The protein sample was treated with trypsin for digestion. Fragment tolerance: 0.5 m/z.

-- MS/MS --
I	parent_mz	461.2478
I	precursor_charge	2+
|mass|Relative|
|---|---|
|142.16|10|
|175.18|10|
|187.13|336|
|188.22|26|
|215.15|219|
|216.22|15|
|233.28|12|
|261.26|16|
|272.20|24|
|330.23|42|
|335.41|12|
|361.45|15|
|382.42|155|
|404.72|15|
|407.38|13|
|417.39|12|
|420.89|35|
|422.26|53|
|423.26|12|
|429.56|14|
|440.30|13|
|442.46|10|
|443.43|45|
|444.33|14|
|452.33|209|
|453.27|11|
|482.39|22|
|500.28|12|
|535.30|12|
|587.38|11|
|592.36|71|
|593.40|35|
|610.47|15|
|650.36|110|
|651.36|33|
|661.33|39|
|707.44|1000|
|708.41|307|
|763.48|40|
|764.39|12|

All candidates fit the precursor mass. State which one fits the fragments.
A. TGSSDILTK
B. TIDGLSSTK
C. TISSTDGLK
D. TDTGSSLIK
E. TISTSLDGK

Option B: TIDGLSSTK.

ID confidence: 99%
Ion assignments:
- y7, 707.44
- a2, 187.13
- y7 M+1, 708.41
- b2, 215.15
- parent-H2O^2, 452.33
- y6, 592.36
- y4, 422.26
- b3, 330.23
- y6 M+1, 593.40
- b5-H2O, 482.39
- y4 M+1, 423.26